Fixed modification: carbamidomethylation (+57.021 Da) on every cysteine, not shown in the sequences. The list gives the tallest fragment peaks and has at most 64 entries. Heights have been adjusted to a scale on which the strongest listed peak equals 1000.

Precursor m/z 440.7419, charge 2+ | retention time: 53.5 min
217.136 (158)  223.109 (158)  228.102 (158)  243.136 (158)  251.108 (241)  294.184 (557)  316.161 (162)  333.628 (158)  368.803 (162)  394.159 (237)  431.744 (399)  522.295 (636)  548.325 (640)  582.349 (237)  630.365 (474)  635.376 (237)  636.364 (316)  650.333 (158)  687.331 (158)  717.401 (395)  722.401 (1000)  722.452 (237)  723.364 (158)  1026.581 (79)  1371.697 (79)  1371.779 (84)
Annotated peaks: b3-H2O 228.102; y2 294.184; parent-H2O(2+) 431.744; y4 522.295; y5 635.376; y6 722.401
Assignment: SASLDLFK (0.99)
Modified residues: none; Formula: C40H65N9O13; Monoisotopic mass: 879.4702 Da; Precursor mass error: -1.1 ppm; Explained intensity: 40%; Cleavages seen: 4 of 7; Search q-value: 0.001

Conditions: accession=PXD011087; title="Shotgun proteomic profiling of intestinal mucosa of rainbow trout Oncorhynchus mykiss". Species: Oncorhynchus mykiss. Sample conditions: material: posterior intestinal mucosa; treatment: mock exposure (sterile tryptic soya broth); time: 3 days post exposure; extract: FASP tryptic digest. Peptides were generated by digestion with trypsin. Spectra from TripleTOF 5600.